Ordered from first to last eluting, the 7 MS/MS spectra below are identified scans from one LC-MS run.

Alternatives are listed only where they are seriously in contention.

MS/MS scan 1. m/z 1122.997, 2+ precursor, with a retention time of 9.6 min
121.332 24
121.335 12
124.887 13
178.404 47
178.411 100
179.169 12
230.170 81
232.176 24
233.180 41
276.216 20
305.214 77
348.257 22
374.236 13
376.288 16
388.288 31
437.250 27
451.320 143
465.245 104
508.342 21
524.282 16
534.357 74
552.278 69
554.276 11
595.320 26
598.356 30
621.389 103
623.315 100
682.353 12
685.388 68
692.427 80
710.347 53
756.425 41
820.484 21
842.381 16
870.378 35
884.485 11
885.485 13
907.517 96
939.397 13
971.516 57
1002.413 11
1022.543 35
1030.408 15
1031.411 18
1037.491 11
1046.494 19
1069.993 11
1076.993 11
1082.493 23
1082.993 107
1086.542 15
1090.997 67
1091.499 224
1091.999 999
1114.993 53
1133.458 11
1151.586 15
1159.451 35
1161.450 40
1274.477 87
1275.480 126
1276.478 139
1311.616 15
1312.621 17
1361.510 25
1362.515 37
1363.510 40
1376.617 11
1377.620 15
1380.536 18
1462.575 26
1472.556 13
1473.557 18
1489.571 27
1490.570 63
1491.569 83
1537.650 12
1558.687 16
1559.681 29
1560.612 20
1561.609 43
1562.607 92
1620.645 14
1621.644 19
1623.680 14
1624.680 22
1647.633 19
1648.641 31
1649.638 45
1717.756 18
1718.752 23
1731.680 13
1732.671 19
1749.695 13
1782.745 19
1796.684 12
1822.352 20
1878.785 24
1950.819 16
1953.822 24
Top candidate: [+304.2071]-C[+57.0215]SASC[+57.0215]C[+57.0215]EDSQASM[+15.9949]K[+304.2071]
Assignment confidence: 99%
Other possibilities: none close
PTMs: a TMTpro tag on the N-terminus, carbamidomethylation on C1, carbamidomethylation on C5, carbamidomethylation on C6, oxidation on M13 and a TMTpro tag on K14; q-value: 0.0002; Protein's organism: Homo sapiens; Measured neutral mass: 2243.979 Da
Peak labels:
| m/z | ion |
|---|---|
| 451.320 | y(1) |
| 598.356 | y(2) |
| 685.388 | y(3) |
| 756.425 | y(4) |
| 884.485 | y(5) |
| 971.516 | y(6) |
| 1086.542 | y(7) |
| 465.245 | b(1) |
| 552.278 | b(2) |
| 623.315 | b(3) |
| 710.347 | b(4) |
| 870.378 | b(5) |
| 1030.408 | b(6) |
| 1159.451 | b(7) |
| 1274.477 | b(8) |
| 1361.510 | b(9) |
| 1489.571 | b(10) |
| 1560.612 | b(11) |
| 1647.633 | b(12) |
| 534.357 | y(2)-CH4SO |
| 621.389 | y(3)-CH4SO |
| 692.427 | y(4)-CH4SO |
| 820.484 | y(5)-CH4SO |
| 907.517 | y(6)-CH4SO |
| 1022.543 | y(7)-CH4SO |
| 1151.586 | y(8)-CH4SO |
| 1311.616 | y(9)-CH4SO |
| 1558.687 | y(11)-CH4SO |
| 437.250 | a(1) |
| 524.282 | a(2) |
| 595.320 | a(3) |
| 682.353 | a(4) |
| 842.381 | a(5) |
| 1002.413 | a(6) |
| 1090.997 | prec-CH4SO^2 |
| 305.214 | whole tag |
| 1031.411 | b(6) M+1 |
| 1275.480 | b(8) M+1 |
| 1276.478 | b(8) M+2 |
| 1312.621 | y(9)-CH4SO M+1 |
| 1362.515 | b(9) M+1 |
| 1363.510 | b(9) M+2 |
| 1559.681 | y(11)-CH4SO M+1 |
| 1648.641 | b(12) M+1 |
| 1649.638 | b(12) M+2 |

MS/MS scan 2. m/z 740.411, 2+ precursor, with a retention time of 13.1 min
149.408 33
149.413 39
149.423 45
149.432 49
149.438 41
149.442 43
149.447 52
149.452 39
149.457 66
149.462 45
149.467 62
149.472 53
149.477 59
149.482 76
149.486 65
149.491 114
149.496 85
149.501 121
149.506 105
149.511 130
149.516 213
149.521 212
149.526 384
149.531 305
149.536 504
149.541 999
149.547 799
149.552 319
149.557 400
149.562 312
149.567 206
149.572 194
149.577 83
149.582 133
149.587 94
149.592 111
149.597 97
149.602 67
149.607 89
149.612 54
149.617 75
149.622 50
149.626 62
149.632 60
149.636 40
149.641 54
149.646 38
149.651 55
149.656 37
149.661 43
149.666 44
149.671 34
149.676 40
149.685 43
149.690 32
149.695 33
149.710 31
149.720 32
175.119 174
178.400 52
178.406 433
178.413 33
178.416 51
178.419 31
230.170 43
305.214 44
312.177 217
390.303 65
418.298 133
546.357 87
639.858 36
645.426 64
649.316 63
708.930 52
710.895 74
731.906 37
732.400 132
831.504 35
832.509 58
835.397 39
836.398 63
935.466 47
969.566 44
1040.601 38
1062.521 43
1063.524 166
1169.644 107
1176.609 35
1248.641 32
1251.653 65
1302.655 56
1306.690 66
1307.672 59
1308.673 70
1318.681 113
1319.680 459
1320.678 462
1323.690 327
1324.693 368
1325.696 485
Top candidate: [+304.2071]-IQVWHAEHR
Assignment confidence: 90%
Other possibilities: none close
PTMs: a TMTpro tag on the N-terminus; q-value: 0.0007; Protein's organism: Homo sapiens; Measured neutral mass: 1478.807 Da
Peak labels:
| m/z | ion |
|---|---|
| 175.119 | y(1) |
| 312.177 | y(2) |
| 649.316 | y(5) |
| 835.397 | y(6) |
| 1062.521 | y(8) |
| 418.298 | b(1) |
| 546.357 | b(2) |
| 645.426 | b(3) |
| 831.504 | b(4) |
| 390.303 | a(1) |
| 305.214 | whole tag |

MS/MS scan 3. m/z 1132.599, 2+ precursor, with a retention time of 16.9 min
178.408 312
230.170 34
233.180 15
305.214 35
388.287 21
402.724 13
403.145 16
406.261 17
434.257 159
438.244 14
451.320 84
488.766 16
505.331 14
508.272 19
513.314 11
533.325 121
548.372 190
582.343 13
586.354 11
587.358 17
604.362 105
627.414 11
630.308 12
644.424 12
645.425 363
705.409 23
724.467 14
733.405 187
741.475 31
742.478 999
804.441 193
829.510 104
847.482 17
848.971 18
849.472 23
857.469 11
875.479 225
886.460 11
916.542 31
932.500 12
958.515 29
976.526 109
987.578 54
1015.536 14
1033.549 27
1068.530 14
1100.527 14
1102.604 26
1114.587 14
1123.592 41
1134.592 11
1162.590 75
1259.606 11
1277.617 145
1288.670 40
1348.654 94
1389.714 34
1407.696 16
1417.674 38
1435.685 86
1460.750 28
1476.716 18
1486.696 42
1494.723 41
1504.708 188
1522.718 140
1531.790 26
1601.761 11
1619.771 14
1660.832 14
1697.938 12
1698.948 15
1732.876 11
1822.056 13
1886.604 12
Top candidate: [+304.2071]-EVAEAATGEDASSPPPK[+304.2071]
Assignment confidence: 99%
Other possibilities: none close
PTMs: a TMTpro tag on the N-terminus and a TMTpro tag on K17; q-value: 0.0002; Protein's organism: Homo sapiens; Measured neutral mass: 2263.183 Da
Peak labels:
| m/z | ion |
|---|---|
| 451.320 | y(1) |
| 548.372 | y(2) |
| 645.425 | y(3) |
| 742.478 | y(4) |
| 829.510 | y(5) |
| 916.542 | y(6) |
| 987.578 | y(7) |
| 1102.604 | y(8) |
| 1288.670 | y(10) |
| 1389.714 | y(11) |
| 1460.750 | y(12) |
| 1531.790 | y(13) |
| 1660.832 | y(14) |
| 434.257 | b(1) |
| 533.325 | b(2) |
| 604.362 | b(3) |
| 733.405 | b(4) |
| 804.441 | b(5) |
| 875.479 | b(6) |
| 976.526 | b(7) |
| 1033.549 | b(8) |
| 1162.590 | b(9) |
| 1277.617 | b(10) |
| 1348.654 | b(11) |
| 1435.685 | b(12) |
| 1522.718 | b(13) |
| 1619.771 | b(14) |
| 627.414 | y(3)-H2O |
| 724.467 | y(4)-H2O |
| 586.354 | b(3)-H2O |
| 857.469 | b(6)-H2O |
| 958.515 | b(7)-H2O |
| 1015.536 | b(8)-H2O |
| 1259.606 | b(10)-H2O |
| 1417.674 | b(12)-H2O |
| 1504.708 | b(13)-H2O |
| 1601.761 | b(14)-H2O |
| 406.261 | a(1) |
| 505.331 | a(2) |
| 705.409 | a(4) |
| 847.482 | a(6) |
| 1134.592 | a(9) |
| 1407.696 | a(12) |
| 1494.723 | a(13) |
| 1123.592 | prec-H2O^2 |
| 403.145 | int TGED |
| 305.214 | whole tag |

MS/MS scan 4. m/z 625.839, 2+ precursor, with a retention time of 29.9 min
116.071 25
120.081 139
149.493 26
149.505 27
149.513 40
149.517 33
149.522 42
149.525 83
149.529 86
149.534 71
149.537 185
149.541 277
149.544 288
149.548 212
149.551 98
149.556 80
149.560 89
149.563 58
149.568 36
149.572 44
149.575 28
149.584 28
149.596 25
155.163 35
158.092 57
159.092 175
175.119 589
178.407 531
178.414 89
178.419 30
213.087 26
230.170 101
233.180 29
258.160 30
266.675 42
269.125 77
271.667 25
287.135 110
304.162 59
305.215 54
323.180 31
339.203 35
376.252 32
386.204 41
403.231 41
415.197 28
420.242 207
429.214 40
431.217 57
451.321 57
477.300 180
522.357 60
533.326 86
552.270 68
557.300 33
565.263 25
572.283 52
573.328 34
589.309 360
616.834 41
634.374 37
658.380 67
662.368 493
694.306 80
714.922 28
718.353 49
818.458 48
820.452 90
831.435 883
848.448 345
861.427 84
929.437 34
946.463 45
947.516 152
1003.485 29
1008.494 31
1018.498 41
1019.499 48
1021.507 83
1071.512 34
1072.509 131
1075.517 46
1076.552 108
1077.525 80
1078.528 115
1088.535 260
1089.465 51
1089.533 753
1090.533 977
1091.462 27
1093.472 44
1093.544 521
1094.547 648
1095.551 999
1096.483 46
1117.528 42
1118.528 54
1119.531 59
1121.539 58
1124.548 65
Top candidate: [+304.2071]-DLEWVER
Assignment confidence: 99%
Other possibilities: none close
PTMs: a TMTpro tag on the N-terminus; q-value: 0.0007; Protein's organism: Homo sapiens; Measured neutral mass: 1249.663 Da
Peak labels:
| m/z | ion |
|---|---|
| 175.119 | y(1) |
| 304.162 | y(2) |
| 403.231 | y(3) |
| 589.309 | y(4) |
| 718.353 | y(5) |
| 831.435 | y(6) |
| 420.242 | b(1) |
| 533.326 | b(2) |
| 662.368 | b(3) |
| 848.448 | b(4) |
| 947.516 | b(5) |
| 1076.552 | b(6) |
| 158.092 | y(1)-NH3 |
| 287.135 | y(2)-NH3 |
| 386.204 | y(3)-NH3 |
| 572.283 | y(4)-NH3 |
| 634.374 | a(3) |
| 820.452 | a(4) |
| 616.834 | prec-H2O^2 |
| 415.197 | int EWV |
| 429.214 | int LEW |
| 159.092 | immonium W |
| 305.215 | whole tag |

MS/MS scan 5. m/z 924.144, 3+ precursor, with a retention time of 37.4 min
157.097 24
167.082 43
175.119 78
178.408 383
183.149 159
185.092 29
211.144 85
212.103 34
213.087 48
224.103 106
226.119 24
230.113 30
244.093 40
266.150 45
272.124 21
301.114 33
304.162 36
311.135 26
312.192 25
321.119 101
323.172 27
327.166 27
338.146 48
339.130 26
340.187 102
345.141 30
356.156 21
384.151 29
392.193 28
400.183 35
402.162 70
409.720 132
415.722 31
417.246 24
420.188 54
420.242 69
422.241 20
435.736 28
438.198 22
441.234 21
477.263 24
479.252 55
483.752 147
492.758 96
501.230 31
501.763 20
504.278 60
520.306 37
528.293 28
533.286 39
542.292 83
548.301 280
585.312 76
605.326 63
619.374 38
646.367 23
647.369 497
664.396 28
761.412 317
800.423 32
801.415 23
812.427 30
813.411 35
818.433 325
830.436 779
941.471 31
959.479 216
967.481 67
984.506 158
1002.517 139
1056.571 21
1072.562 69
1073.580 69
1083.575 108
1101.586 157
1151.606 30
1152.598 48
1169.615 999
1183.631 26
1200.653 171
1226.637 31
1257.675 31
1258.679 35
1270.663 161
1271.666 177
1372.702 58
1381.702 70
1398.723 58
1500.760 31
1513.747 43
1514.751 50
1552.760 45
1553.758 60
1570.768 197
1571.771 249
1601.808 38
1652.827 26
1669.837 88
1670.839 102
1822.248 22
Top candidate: [+304.2071]-DGAVNGPSVVGDQTPIEPQTSIER
Assignment confidence: 99%
Other possibilities: none close
PTMs: a TMTpro tag on the N-terminus; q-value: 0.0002; Protein's organism: Homo sapiens; Measured neutral mass: 2769.410 Da
Peak labels:
| m/z | ion |
|---|---|
| 175.119 | y(1) |
| 304.162 | y(2) |
| 417.246 | y(3) |
| 504.278 | y(4) |
| 605.326 | y(5) |
| 830.436 | y(7) |
| 415.722 | y(7)^2 |
| 959.479 | y(8) |
| 1072.562 | y(9) |
| 1169.615 | y(10) |
| 585.312 | y(10)^2 |
| 1270.663 | y(11) |
| 1398.723 | y(12) |
| 1513.747 | y(13) |
| 1570.768 | y(14) |
| 1669.837 | y(15) |
| 420.242 | b(1) |
| 477.263 | b(2) |
| 548.301 | b(3) |
| 647.369 | b(4) |
| 761.412 | b(5) |
| 818.433 | b(6) |
| 1002.517 | b(8) |
| 1101.586 | b(9) |
| 1200.653 | b(10) |
| 1257.675 | b(11) |
| 1372.702 | b(12) |
| 1500.760 | b(13) |
| 1601.808 | b(14) |
| 812.427 | y(7)-H2O |
| 813.411 | y(7)-NH3 |
| 941.471 | y(8)-H2O |
| 1151.606 | y(10)-H2O |
| 1152.598 | y(10)-NH3 |
| 1381.702 | y(12)-NH3 |
| 1552.760 | y(14)-H2O |
| 1652.827 | y(15)-NH3 |
| 800.423 | b(6)-H2O |
| 984.506 | b(8)-H2O |
| 1083.575 | b(9)-H2O |
| 1183.631 | b(10)-NH3 |
| 520.306 | a(3) |
| 619.374 | a(4) |
| 157.097 | int VG |
| 167.082 | int PS-H2O |
| 183.149 | int PI-CO |
| 185.092 | int PS |
| 211.144 | int PI |
| 212.103 | int QT-H2O |
| 226.119 | int PQ |
| 230.113 | int QT |
| 244.093 | int DQ |
| 272.124 | int VGD |
| 301.114 | int GDQ |
| 312.192 | int TPI |
| 327.166 | int QTP |
| 340.187 | int PIE |
| 345.141 | int DQT |
| 356.156 | int NGPS |
| 400.183 | int VGDQ |
| 402.162 | int GDQT |
| 441.234 | int TPIE |
| 1258.679 | b(11) M+1 |
| 1271.666 | y(11) M+1 |
| 1514.751 | y(13) M+1 |
| 1553.758 | y(14)-H2O M+1 |
| 1571.771 | y(14) M+1 |
| 1670.839 | y(15) M+1 |

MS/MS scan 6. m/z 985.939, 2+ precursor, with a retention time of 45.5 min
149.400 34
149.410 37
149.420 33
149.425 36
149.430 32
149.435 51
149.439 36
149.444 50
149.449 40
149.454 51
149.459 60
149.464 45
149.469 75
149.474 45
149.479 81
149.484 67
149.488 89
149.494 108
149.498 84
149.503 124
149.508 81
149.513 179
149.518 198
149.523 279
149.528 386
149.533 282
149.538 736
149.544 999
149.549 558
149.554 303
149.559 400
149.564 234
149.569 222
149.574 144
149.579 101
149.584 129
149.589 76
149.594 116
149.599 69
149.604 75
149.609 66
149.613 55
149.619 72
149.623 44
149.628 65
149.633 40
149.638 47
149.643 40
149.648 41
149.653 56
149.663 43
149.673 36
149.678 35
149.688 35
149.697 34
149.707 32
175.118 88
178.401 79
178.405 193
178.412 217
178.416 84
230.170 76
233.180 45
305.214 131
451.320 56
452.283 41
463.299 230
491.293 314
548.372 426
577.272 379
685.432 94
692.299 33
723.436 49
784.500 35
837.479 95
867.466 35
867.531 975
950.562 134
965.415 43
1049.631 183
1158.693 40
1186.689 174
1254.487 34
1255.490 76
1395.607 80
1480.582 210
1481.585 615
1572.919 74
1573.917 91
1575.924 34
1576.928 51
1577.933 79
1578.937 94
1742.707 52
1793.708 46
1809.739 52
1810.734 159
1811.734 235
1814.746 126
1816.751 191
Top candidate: [+304.2071]-WPEC[+57.0215]EC[+57.0215]IDWSER
Assignment confidence: 90%
Other possibilities: none close
PTMs: a TMTpro tag on the N-terminus, carbamidomethylation on C4 and carbamidomethylation on C6; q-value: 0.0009; Protein's organism: Homo sapiens; Measured neutral mass: 1969.863 Da
Peak labels:
| m/z | ion |
|---|---|
| 175.118 | y(1) |
| 577.272 | y(4) |
| 692.299 | y(5) |
| 965.415 | y(7) |
| 1254.487 | y(9) |
| 1480.582 | y(11) |
| 491.293 | b(1) |
| 463.299 | a(1) |
| 305.214 | whole tag |

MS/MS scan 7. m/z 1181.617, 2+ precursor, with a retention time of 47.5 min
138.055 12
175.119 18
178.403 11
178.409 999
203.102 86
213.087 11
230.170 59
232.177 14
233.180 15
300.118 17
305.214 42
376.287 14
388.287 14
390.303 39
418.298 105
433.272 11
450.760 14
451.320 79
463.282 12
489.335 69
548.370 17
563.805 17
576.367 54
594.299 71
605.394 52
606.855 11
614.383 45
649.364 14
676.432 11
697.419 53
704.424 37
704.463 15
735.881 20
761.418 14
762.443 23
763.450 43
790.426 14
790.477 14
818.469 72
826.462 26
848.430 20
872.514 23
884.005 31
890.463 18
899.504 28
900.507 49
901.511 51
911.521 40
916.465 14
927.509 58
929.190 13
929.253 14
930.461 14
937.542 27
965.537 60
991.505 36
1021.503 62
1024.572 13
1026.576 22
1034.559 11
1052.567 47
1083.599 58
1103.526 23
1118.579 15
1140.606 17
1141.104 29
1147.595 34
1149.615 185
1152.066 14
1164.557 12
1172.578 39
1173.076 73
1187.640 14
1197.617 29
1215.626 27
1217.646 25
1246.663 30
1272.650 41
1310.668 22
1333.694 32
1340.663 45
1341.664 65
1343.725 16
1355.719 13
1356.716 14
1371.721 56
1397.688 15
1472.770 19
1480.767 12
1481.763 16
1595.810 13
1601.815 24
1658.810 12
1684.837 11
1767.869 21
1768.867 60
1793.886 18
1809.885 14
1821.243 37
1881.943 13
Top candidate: [+304.2071]-LASQNFSYGVTEM[+15.9949]YK[+304.2071]
Assignment confidence: 99%
Other possibilities: none close
PTMs: a TMTpro tag on the N-terminus, oxidation on M13 and a TMTpro tag on K15; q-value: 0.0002; Protein's organism: Homo sapiens; Measured neutral mass: 2361.219 Da
Peak labels:
| m/z | ion |
|---|---|
| 451.320 | y(1) |
| 614.383 | y(2) |
| 761.418 | y(3) |
| 890.463 | y(4) |
| 991.505 | y(5) |
| 1147.595 | y(7) |
| 1310.668 | y(8) |
| 1397.688 | y(9) |
| 1658.810 | y(11) |
| 418.298 | b(1) |
| 489.335 | b(2) |
| 576.367 | b(3) |
| 704.424 | b(4) |
| 818.469 | b(5) |
| 965.537 | b(6) |
| 1052.567 | b(7) |
| 1215.626 | b(8) |
| 1272.650 | b(9) |
| 1371.721 | b(10) |
| 1472.770 | b(11) |
| 1601.815 | b(12) |
| 697.419 | y(3)-CH4SO |
| 826.462 | y(4)-CH4SO |
| 927.509 | y(5)-CH4SO |
| 1026.576 | y(6)-CH4SO |
| 1083.599 | y(7)-CH4SO |
| 1246.663 | y(8)-CH4SO |
| 1333.694 | y(9)-CH4SO |
| 1480.767 | y(10)-CH4SO |
| 1768.867 | y(12)-H2O |
| 1809.885 | y(13)-CH4SO |
| 1034.559 | b(7)-H2O |
| 1197.617 | b(8)-H2O |
| 390.303 | a(1) |
| 548.370 | a(3) |
| 676.432 | a(4) |
| 790.477 | a(5) |
| 937.542 | a(6) |
| 1024.572 | a(7) |
| 1187.640 | a(8) |
| 1343.725 | a(10) |
| 1149.615 | prec-CH4SO^2 |
| 305.214 | whole tag |
| 1481.763 | y(10)-CH4SO M+1 |

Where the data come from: Source species: Homo sapiens. Recorded for this sample: strain: HCT116; material: cell lysate; extract: soluble fraction after 48-58 °C heat gradient; multiplexed treatments: water control, O-acetyl-ADP-ribose, ADP-ribose, nicotinamide, NAD, AMP (1 mM each). Protease: trypsin. Measured on Orbitrap Fusion Lumos (HCD).